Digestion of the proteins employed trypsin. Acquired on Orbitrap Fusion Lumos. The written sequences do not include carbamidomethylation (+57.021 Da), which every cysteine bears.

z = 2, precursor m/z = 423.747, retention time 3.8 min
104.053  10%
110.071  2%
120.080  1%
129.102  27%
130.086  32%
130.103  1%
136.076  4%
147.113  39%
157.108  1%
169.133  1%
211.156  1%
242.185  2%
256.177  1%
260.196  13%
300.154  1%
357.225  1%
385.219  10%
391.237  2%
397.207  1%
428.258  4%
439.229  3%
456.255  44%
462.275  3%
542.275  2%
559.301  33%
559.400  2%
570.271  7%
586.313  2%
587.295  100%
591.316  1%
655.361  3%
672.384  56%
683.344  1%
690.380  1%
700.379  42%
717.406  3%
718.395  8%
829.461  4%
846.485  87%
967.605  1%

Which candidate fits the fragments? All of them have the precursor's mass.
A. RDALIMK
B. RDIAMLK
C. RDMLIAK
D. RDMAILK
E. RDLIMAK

(B)
Matches among the b and y ions: 5 for A, 9 for B, 3 for C, 5 for D and 5 for E.

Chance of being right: 99%
Peak labels: 104.053 (M immonium), 129.102 (y1-H2O), 130.086 (y1-NH3), 147.113 (y1), 242.185 (y2-H2O), 260.196 (y2), 300.154 (DIA internal), 357.225 (a3), 385.219 (b3), 391.237 (y3), 428.258 (a4), 439.229 (b4-NH3), 456.255 (b4), 462.275 (y4), 559.301 (a5), 570.271 (b5-NH3), 587.295 (b5), 672.384 (a6), 690.380 (y6), 700.379 (b6), 846.485 (parent)